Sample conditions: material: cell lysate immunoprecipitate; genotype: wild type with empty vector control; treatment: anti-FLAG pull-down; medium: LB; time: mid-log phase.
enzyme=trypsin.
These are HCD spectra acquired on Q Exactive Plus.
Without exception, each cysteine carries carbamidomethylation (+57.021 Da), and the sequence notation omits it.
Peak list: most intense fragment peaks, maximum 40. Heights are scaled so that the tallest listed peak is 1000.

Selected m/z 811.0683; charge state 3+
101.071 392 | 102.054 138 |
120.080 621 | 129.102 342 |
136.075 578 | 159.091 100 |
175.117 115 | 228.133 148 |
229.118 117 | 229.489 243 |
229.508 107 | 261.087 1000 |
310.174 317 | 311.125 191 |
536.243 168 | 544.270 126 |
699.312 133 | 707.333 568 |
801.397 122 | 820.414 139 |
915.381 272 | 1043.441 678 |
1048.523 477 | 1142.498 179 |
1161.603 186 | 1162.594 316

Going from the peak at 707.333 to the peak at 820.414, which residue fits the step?
For a gap of 113.081, the match is leucine or isoleucine (L/I), with residue mass 113.084.

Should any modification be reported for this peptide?
Modifications to report: none.

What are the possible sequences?
YPFGAYSEQVQLDLIYAYYK
Est. probability: 0.98

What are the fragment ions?
101.071 (imm Q) | 102.054 (imm E) | 120.080 (imm F) | 129.102 (y1-H2O) | 136.075 (imm Y) | 228.133 (internal QV) | 229.118 (internal LD) | 310.174 (y2) | 536.243 (b5) | 544.270 (y4) | 699.312 (b6) | 707.333 (y5) | 820.414 (y6) | 915.381 (b8) | 1043.441 (b9) | 1048.523 (y8) | 1142.498 (b10) | 1161.603 (y9)